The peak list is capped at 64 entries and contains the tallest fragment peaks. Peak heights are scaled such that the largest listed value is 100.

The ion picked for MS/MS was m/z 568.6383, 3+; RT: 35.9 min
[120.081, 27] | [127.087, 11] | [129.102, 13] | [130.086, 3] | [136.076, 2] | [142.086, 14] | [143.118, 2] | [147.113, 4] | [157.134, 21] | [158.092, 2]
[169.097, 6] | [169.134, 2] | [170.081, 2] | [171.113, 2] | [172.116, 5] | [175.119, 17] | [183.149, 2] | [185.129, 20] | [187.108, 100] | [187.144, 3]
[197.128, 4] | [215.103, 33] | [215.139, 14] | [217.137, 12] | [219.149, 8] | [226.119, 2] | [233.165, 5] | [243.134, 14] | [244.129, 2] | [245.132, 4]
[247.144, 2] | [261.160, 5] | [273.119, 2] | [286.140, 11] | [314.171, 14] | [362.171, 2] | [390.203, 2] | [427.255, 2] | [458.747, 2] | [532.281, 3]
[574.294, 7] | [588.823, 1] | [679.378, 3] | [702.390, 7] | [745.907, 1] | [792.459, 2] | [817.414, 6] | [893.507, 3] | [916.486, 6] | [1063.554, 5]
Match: DVALEIFVDKGNLDR 99%
Elemental formula: C75H122N20O25
Theoretical neutral mass: 1702.8890 Da
Precursor mass error: +2.4 ppm
Intensity explained: 78%
Neutral mass: 1702.893 Da
Residues the ladder does not order: D1-V2, L4-E5, G11-D14
Peak labels:
[120.081, 27] Imm-F | [127.087, 11] none | [129.102, 13] none | [130.086, 3] none | [136.076, 2] none | [142.086, 14] none | [143.118, 2] internal VA-CO | [147.113, 4] none | [157.134, 21] internal AL-CO | [158.092, 2] y1-NH3
[169.097, 6] none | [169.134, 2] none | [170.081, 2] none | [171.113, 2] internal VA | [172.116, 5] none | [175.119, 17] y1 | [183.149, 2] none | [185.129, 20] internal AL | [187.108, 100] a2 | [187.144, 3] none
[197.128, 4] none | [215.103, 33] b2 | [215.139, 14] internal LE-CO | [217.137, 12] none | [219.149, 8] internal FV-CO | [226.119, 2] none | [233.165, 5] internal IF-CO | [243.134, 14] internal LE | [244.129, 2] internal DK | [245.132, 4] none
[247.144, 2] internal FV | [261.160, 5] internal IF | [273.119, 2] y2-NH3 | [286.140, 11] b3 | [314.171, 14] internal ALE | [362.171, 2] internal FVD | [390.203, 2] internal EIF | [427.255, 2] internal ALEI | [458.747, 2] y8^2 | [532.281, 3] y9^2
[574.294, 7] y5 | [588.823, 1] y10^2 | [679.378, 3] none | [702.390, 7] y6 | [745.907, 1] none | [792.459, 2] none | [817.414, 6] y7 | [893.507, 3] none | [916.486, 6] y8 | [1063.554, 5] y9

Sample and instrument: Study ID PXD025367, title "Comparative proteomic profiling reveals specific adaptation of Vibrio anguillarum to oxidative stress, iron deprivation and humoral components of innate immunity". The sample analysed here came from Vibrio anguillarum. The digesting enzyme was trypsin. Tandem mass spectra were obtained on Q Exactive by means of HCD fragmentation.